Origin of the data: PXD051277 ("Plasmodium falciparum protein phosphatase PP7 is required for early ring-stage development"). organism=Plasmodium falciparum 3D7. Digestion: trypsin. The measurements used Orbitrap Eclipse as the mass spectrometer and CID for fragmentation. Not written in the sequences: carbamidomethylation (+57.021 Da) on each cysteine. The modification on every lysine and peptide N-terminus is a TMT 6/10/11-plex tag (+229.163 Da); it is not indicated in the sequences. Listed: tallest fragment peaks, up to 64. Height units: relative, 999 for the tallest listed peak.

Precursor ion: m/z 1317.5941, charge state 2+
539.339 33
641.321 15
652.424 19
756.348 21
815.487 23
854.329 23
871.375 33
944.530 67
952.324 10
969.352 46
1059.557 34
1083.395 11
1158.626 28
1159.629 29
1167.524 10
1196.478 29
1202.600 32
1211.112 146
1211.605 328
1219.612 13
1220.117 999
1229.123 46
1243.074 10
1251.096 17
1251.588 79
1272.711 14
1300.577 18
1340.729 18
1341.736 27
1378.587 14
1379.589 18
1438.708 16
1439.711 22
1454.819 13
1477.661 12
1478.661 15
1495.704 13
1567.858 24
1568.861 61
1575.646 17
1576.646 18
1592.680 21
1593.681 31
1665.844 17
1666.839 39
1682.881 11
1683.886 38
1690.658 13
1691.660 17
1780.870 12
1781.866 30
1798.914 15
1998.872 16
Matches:
- NNNS[+79.9663]DDNIS[+79.9663]IVDEYIYK	high, 99%
Calculated monoisotopic mass: 2633.1705 Da; Bond coverage: 10 of 16; Protein match: Phosphatidylinositol 4-kinase, putative (PF3D7_0419900, B9ZSJ6); Observed mass: 2633.174 Da
Assignments:
944.53: y5+
969.35: b6+
1059.56: y6+
539.34: y2+
871.38: b6-H3PO4+
1593.68: b12-H3PO4+ M+1
1159.63: y7+ M+1
1196.48: b8+
1158.63: y7+
1341.74: y9-H3PO4+ M+1
1567.86: y11-H3PO4+
854.33: b5+
815.49: y4+
1439.71: y9+ M+1
1592.68: b12-H3PO4+
756.35: b5-H3PO4+
652.42: y3+
1379.59: b10-H3PO4+ M+1
1340.73: y9-H3PO4+
1665.84: y11+
1691.66: b12+ M+1
1438.71: y9+
1478.66: b11-H3PO4+ M+1
641.32: b4-H3PO4+
1378.59: b10-H3PO4+
1690.66: b12+
1477.66: b11-H3PO4+
1780.87: y12+
1682.88: y12-H3PO4+
1083.40: b7+
952.32: b6-NH3+